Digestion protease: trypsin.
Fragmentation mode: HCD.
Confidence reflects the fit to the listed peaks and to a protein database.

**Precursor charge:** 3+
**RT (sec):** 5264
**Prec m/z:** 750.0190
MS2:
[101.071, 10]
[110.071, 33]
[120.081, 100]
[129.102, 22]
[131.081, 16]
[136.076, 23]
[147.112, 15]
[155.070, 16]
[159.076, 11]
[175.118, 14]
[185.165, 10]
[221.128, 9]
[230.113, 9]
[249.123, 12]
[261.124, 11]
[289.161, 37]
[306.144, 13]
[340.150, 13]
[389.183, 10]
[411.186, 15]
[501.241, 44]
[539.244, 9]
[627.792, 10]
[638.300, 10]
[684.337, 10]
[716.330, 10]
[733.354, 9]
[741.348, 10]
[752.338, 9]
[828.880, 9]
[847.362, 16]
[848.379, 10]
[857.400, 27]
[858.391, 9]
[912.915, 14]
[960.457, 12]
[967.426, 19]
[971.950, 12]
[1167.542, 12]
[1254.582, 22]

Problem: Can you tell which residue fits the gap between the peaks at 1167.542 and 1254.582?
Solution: Gap of 87.040 observed, consistent with residue mass 87.032 for serine (S).

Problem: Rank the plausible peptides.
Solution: SAFTQGSAMISSLSQNHPDNR
Assignment confidence: 0.99

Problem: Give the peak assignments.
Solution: immonium Q at 101.071; immonium H at 110.071; immonium F at 120.081; a2 at 131.081; b2 at 159.076; y1 at 175.118; int. FT-CO at 221.128; int. TQ at 230.113; int. FT at 249.123; y2 at 289.161; b3 at 306.144; b4-H2O at 389.183; y4 at 501.241; y11++ at 627.792; y5 at 638.300; y12++ at 684.337; y13-NH3++ at 741.348; y6 at 752.338; y15++ at 828.880; y16++ at 857.400; y17-NH3++ at 912.915; y8 at 967.426; y18++ at 971.950; y10 at 1167.542; y11 at 1254.582

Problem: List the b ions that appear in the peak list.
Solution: b2 and b3.